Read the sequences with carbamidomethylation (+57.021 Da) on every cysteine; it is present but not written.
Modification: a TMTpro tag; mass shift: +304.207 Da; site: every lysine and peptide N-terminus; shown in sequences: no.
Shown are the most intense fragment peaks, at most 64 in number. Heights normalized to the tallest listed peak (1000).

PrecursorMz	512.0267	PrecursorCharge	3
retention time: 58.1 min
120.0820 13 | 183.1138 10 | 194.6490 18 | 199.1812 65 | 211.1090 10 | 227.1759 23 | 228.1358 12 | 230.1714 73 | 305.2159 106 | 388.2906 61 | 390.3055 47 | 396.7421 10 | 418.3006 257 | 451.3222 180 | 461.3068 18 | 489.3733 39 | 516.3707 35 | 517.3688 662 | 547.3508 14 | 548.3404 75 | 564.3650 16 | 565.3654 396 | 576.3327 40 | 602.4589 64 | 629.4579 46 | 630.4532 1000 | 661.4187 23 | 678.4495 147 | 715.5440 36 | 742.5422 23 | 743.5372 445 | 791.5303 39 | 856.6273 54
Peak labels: y(1) +K 451.3222, y(2) +N 565.3654, y(3) +L 678.4495, y(4) +L 791.5303, b(1) +L 418.3006, b(2) +V 517.3688, b(3) +I 630.4532, b(4) +I 743.5372, b(5) +L 856.6273, y(2)-H2O 547.3508, y(2)-NH3 548.3404, y(3)-NH3 661.4187, a(1) 390.3055, a(2) 489.3733, a(3) 602.4589, a(4) 715.5440, int II-CO 199.1812, int II 227.1759, int LN 228.1358, intact tag 305.2159
Best candidate: LVIILLNK
Chance of being right: 99%
Modifications: only the fixed ones
Molecular formula: C61[13C]14H134N12[15N]4O16
Calculated mass: 1533.0515 Da
Precursor error: +4.4 ppm
Bond coverage: 7 of 7
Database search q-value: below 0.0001
Protein: Glutamate receptor ionotropic, NMDA 2B (Grin2b, Q01097)
Location: 362-369
Protein's organism: Mus musculus
Neutral mass: 1533.058 Da

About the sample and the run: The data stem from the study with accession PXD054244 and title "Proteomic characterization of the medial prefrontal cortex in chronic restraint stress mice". Sampled organism(s): Mus musculus. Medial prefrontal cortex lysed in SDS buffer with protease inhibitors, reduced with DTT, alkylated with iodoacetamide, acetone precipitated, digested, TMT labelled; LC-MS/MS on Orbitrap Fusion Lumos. Sample conditions: material: medial prefrontal cortex. Protein cleavage by trypsin. MS instrument: Orbitrap Fusion Lumos.